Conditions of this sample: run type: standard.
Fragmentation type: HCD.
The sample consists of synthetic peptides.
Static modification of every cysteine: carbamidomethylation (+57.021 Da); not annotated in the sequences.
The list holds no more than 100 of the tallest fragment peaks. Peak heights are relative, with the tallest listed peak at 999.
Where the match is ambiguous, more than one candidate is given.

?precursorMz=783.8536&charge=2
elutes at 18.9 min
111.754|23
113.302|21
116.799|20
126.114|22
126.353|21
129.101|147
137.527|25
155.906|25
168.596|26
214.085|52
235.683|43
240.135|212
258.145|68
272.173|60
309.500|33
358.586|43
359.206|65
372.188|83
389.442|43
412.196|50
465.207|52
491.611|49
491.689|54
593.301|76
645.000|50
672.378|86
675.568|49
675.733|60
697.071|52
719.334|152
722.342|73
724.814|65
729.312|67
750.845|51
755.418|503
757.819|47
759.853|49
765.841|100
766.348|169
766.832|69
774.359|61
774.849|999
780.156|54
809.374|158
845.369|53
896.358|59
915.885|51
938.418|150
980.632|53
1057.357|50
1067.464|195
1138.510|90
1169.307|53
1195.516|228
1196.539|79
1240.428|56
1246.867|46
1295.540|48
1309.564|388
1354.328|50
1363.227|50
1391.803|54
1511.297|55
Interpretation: EKNGAEESESFSPR - 99%
Modified residues: none | Theoretical neutral mass: 1565.6958 Da | Explained intensity: 51% | Backbone bonds with an ion: 11 of 13 | Order not shown by the fragments: S10-F11, P13-R14
Explained peaks:
b2-H2O 240.135
b2 258.145
y2 272.173
y3 359.206
b3 372.188
y5 593.301
y13^2 719.334
y6 722.342
parent-H2O^2 774.849
y7 809.374
b8 845.369
y8 938.418
y9 1067.464
y10 1138.510
y11 1195.516
b12 1295.540
y12 1309.564